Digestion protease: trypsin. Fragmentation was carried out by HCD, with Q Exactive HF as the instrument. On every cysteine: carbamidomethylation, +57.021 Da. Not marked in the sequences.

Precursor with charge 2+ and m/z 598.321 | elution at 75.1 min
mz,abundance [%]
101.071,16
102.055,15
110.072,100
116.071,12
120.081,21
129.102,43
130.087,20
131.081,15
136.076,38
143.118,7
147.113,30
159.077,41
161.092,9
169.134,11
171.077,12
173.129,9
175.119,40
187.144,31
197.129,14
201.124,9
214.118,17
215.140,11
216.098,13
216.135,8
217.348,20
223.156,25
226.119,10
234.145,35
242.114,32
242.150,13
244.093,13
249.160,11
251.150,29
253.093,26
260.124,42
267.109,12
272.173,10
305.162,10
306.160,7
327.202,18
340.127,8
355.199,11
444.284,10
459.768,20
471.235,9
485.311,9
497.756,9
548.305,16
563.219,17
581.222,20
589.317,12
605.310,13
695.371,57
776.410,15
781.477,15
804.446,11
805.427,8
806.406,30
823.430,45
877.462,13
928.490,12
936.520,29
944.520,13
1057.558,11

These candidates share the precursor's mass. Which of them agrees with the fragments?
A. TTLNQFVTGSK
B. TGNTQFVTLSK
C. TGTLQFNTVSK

Chosen: C (TGTLQFNTVSK). Matched b and y ions per candidate: 2 for A, 3 for B and 8 for C.

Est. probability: 0.99
What each peak is:
y1+: 147.113
y2+: 234.145
y5+: 548.305
y6+: 695.371
y7+: 823.430
y8+: 936.520
b2+: 159.077
b3+: 260.124
y1-H2O+: 129.102
y1-NH3+: 130.087
y2-H2O+: 216.135
y7-H2O+: 805.427
y7-NH3+: 806.406
b3-H2O+: 242.114
b4-H2O+: 355.199
a2+: 131.081
precursor-H2O++: 589.317
immonium Q: 101.071
immonium F: 120.081